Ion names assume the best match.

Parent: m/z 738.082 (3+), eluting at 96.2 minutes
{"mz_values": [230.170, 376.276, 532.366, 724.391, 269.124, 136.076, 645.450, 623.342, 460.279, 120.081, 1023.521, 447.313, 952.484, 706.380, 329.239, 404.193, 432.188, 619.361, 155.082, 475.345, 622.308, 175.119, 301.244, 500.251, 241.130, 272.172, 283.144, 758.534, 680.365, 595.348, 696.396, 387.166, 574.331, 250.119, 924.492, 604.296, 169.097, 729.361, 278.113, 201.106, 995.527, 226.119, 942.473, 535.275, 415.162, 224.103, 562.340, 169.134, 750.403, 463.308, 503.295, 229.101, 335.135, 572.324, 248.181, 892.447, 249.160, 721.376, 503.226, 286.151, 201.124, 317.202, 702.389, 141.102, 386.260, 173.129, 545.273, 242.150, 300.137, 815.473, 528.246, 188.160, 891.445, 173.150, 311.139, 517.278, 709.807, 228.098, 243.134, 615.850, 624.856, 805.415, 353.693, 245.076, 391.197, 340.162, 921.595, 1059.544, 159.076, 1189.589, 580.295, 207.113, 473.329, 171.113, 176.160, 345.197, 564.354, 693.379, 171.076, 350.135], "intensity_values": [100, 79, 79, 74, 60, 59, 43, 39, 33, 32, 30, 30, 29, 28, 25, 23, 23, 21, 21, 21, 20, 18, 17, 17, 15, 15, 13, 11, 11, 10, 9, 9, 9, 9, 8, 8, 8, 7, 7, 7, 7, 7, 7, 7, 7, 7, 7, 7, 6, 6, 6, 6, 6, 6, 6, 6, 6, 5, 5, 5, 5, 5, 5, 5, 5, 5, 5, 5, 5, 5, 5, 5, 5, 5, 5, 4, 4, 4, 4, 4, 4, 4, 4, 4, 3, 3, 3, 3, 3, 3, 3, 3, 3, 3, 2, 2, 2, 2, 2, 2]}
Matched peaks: {"230.170": "intact tag", "376.276": "y1+", "532.366": "y3+", "724.391": "b4+", "269.124": "PGN internal", "136.076": "Imm-Y", "645.450": "y4+", "623.342": "b3+", "460.279": "b2+", "1023.521": "b7+", "952.484": "b6+", "706.380": "b4-H2O+", "329.239": "b1+", "432.188": "PGNY internal", "155.082": "PG internal", "475.345": "y2+", "301.244": "a1+", "758.534": "y5+", "595.348": "a3+", "696.396": "y11++", "250.119": "NY-CO internal", "924.492": "a6+", "169.097": "AP internal", "278.113": "NY internal", "201.106": "PM-CO internal", "995.527": "a7+", "226.119": "APG internal", "229.101": "PM internal", "335.135": "GNY internal", "141.102": "AP-CO internal", "545.273": "PGNYL internal", "300.137": "PMA internal", "391.197": "NYL internal", "340.162": "APGN internal", "921.595": "y6+", "171.113": "IG internal"}
Leading candidate: (+229.16)-VMYTPMAPGNYLIGVK(+229.16) (confidence 99%)
PTMs: a TMT 6/10/11-plex tag on the N-terminus and a TMT 6/10/11-plex tag on K16
Chemical formula: C97[13C]8H168N20[15N]2O25S2
Backbone bonds with an ion: 13 of 15
Protein match: Filamin-B (Flnb, Q80X90)
Species: Mus musculus
Residues the ladder does not order: P8-N10
Probably co-isolated: (+229.16)-SSMSVTSLEDELQASIQR, charge 3, m/z 737.38; its peaks: y1+ 175.119, y4+ 503.295, b3+ 535.275, y5+ 574.331, b4+ 622.308, y6+ 702.389, b5+ 721.376, y7+ 815.473, y9+ 1059.544

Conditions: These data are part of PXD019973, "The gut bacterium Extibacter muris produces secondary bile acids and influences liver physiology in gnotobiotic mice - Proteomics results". Taxonomy: Mus musculus. Digestion of the proteins employed trypsin. Note that the instrument was Q Exactive HF.